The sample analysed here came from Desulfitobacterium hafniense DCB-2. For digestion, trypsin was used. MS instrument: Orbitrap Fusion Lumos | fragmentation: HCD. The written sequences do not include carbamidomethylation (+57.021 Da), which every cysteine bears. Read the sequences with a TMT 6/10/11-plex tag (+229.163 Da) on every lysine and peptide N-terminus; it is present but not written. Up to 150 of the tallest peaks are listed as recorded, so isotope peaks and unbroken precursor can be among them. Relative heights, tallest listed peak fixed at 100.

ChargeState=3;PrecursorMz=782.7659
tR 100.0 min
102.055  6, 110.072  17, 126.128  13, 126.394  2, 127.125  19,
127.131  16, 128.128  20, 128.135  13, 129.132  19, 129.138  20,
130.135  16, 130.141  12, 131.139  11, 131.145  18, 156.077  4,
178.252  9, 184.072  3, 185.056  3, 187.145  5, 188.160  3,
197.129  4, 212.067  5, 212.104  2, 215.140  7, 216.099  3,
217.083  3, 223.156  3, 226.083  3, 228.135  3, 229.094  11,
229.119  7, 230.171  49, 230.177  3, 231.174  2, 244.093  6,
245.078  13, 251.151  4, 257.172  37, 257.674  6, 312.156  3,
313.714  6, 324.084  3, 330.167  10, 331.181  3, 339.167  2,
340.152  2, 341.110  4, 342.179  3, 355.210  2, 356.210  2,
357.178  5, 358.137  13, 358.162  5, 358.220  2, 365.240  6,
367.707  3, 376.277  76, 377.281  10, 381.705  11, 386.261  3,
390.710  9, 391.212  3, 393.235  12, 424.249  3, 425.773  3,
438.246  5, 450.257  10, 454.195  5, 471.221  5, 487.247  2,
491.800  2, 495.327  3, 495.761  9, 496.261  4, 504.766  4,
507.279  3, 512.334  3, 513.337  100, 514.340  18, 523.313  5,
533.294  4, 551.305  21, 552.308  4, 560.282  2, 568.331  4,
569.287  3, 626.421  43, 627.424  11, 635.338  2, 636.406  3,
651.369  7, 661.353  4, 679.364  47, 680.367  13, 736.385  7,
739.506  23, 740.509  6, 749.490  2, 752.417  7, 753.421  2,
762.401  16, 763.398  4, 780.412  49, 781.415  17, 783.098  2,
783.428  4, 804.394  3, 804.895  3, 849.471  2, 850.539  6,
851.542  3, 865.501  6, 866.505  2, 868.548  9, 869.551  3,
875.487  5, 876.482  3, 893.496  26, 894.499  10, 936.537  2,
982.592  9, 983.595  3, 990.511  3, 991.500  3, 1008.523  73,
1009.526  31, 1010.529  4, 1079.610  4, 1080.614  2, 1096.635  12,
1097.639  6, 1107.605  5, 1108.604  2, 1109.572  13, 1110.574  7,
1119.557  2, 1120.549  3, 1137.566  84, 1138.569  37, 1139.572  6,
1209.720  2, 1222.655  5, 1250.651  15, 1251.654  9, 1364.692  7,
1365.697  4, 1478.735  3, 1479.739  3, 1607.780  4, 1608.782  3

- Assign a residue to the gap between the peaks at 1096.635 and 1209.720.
  The residue matching the gap of 113.085 is leucine or isoleucine (L/I), residue mass 113.084.

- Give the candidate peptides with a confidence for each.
  1. YGTQTLDEINNELLHK (almost certain)

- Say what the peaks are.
  imm. E (102.055), imm. H (110.072), reporter ion (126.128), reporter ion (127.125), reporter ion (127.131), reporter ion (128.128), reporter ion (128.135), reporter ion (129.132), reporter ion (129.138), reporter ion (130.135), reporter ion (130.141), reporter ion (131.139), reporter ion (131.145), internal TL-CO (187.145), internal TL-H2O (197.129), internal TL (215.140), internal NE-CO (216.099), internal DE-CO (217.083), internal LH-CO (223.156), internal NE-H2O (226.083), internal IN (228.135), internal NN (229.094), internal LD (229.119), tag ion (230.171), tag ion isotope (231.174), internal NE (244.093), internal DE (245.078), internal LH (251.151), y2++ (257.172), y2++ isotope (257.674), internal TLD-H2O (312.156), y3++ (313.714), internal TLD (330.167), internal EIN-H2O (339.167), internal LDE-H2O (340.152), internal INN (342.179), internal EIN (357.178), internal NNE (358.137), internal LDE (358.162), a1+ (365.240), y1+ (376.277), y1+ isotope (377.281), b1+ (393.235), y5-H2O++ (425.773), b2+ (450.257), internal EINN (471.221), y6++ (491.800), y2-H2O+ (495.327), y2+ (513.337), y2+ isotope (514.340), a3+ (523.313), b3-H2O+ (533.294), b3+ (551.305), b3+ isotope (552.308), y3+ (626.421), y3+ isotope (627.424), a4+ (651.369), b4-H2O+ (661.353), b4+ (679.364), b4+ isotope (680.367), y4+ (739.506), y4+ isotope (740.509), a5+ (752.417), a5+ isotope (753.421), b5-H2O+ (762.401), b5-H2O+ isotope (763.398), b5+ (780.412), b5+ isotope (781.415), y5-H2O+ (850.539), y5-H2O+ isotope (851.542), a6+ (865.501), a6+ isotope (866.505), y5+ (868.548), y5+ isotope (869.551), b6-H2O+ (875.487), b6+ (893.496), b6+ isotope (894.499), y6+ (982.592), y6+ isotope (983.595), b7-H2O+ (990.511), b7-NH3+ (991.500), b7+ (1008.523), b7+ isotope (1009.526), b7+ 2nd isotope (1010.529), y7-NH3+ (1079.610), y7-NH3+ isotope (1080.614), y7+ (1096.635), y7+ isotope (1097.639), a8+ (1109.572), a8+ isotope (1110.574), b8-H2O+ (1119.557), b8-NH3+ (1120.549), b8+ (1137.566), b8+ isotope (1138.569), b8+ 2nd isotope (1139.572), y8+ (1209.720), a9+ (1222.655), b9+ (1250.651), b9+ isotope (1251.654), b10+ (1364.692), b10+ isotope (1365.697), b11+ (1478.735), b11+ isotope (1479.739), b12+ (1607.780), b12+ isotope (1608.782)

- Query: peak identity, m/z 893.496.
  The m/z 893.496 peak is b6+, meaning the first 6 residues (YGTQTL), charge 1+.

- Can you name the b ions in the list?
  b1, b2, b3, b4, b5, b6, b7, b8, b9, b10, b11 and b12.